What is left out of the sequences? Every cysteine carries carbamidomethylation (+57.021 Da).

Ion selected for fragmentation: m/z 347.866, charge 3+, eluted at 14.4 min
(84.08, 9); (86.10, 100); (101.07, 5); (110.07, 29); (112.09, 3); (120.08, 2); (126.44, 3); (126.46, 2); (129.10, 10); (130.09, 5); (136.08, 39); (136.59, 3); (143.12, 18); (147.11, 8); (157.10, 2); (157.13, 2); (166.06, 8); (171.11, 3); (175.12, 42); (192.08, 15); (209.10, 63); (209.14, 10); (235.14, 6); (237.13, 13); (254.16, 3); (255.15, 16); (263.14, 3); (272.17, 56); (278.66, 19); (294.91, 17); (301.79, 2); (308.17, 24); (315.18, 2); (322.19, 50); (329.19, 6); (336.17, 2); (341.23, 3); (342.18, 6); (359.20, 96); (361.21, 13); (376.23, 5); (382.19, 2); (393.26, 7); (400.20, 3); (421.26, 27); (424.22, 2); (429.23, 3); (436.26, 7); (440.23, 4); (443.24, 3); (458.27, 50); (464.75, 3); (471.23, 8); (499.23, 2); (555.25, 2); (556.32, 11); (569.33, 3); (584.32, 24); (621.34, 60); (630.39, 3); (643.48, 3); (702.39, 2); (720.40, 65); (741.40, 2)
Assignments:
y1 175.12
y2 272.17
y2 2+ 136.59
y3 359.20
y4 458.27
y5 621.34
y6 720.40
y7 2+ 429.23
y8 2+ 464.75
b3 322.19
b4 421.26
b5 584.32
y2-H2O 254.16
y2-NH3 255.15
y3-NH3 342.18
y6-H2O 702.39
a2 157.13
a4 393.26
a5 556.32
int(AH) 209.10
int(VY-CO) 235.14
int(HV) 237.13
int(VY) 263.14
int(AHV) 308.17
int(HVY) 400.20
int(AHVY) 471.23
imm L/I 86.10
imm H 110.07
imm R-NH3 112.09
imm Y 136.08
First choice: LAHVYVSPR
Match probability: 0.99
Chemical formula: C48H76N14O12; Calculated monoisotopic mass: 1040.5767 Da; Share of listed intensity explained: 81%; Bond coverage: 8 of 8; Protein: Phosphoglycerate mutase family protein (SMACR_06797, A0A8S8ZLH6); Organism: Sordaria macrospora; Precursor neutral mass: 1040.576 Da; Order not fixed by the main ion series: none

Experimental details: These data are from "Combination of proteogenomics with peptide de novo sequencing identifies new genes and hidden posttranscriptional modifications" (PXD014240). Sample from Sordaria macrospora. The sample: strain: R19027 (wild type); genotype: wild type; genome: PRJNA391581; material: mycelium; time: 7 days; medium: BMM liquid medium; method: trypsin digestion, pH 8. Proteolysis was carried out with trypsin.